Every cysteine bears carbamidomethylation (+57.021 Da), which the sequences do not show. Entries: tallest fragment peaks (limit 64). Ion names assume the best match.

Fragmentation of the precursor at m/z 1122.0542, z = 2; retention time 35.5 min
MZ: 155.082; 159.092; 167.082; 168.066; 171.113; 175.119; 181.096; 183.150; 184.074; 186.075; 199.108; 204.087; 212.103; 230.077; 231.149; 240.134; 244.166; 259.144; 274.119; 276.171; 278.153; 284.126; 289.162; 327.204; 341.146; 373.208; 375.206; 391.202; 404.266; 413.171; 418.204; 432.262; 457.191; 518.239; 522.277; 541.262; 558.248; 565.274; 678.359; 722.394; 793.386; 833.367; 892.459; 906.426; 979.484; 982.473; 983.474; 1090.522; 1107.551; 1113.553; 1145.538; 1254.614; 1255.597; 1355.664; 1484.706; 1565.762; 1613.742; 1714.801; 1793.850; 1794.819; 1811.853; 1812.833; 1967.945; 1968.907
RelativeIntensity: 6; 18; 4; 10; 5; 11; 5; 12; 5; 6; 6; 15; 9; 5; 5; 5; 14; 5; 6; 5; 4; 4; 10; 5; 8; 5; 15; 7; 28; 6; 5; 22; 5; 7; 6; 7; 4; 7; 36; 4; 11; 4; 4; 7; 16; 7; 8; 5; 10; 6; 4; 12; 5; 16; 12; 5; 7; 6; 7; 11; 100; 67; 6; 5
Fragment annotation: y1 (175.12), y2 (289.16), y3 (418.20), y4 (565.27), y5 (678.36), y6 (793.39), y7 (892.46), y8 (979.48), y9 (1107.55), y10 (1254.61), y11 (1355.66), y12 (1484.71), y13 (1613.74), y14 (1714.80), y15 (1811.85), y15++ (906.43), y17 (1967.95), b2 (276.17), b4 (432.26), b14 (1565.76), y9-NH3 (1090.52), y15-H2O (1793.85), y15-NH3 (1794.82), b2-NH3 (259.14), a4 (404.27), prec-NH3++ (1113.55), internal PT-CO (171.11), internal PT-H2O (181.10), internal PT (199.11), internal PTEE (457.19)
Proposed peptides: {"KFGVPTEETFQSVDLFENR": "confident, 99%"}
Modified residues: none
Elemental formula: C101H151N25O33
Monoisotopic mass: 2242.0906 Da
Error: +1.4 ppm
Share of listed intensity explained: 57%
Protein match: Calponin-homology (CH) domain-containing protein (M513_04591, A0A085NV11)
Location: 249-267
Precursor neutral mass: 2242.094 Da

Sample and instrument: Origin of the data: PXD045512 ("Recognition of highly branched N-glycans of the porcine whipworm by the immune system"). Sample organism: Trichuris suis. Protease: trypsin. Acquisition instrument: Q Exactive.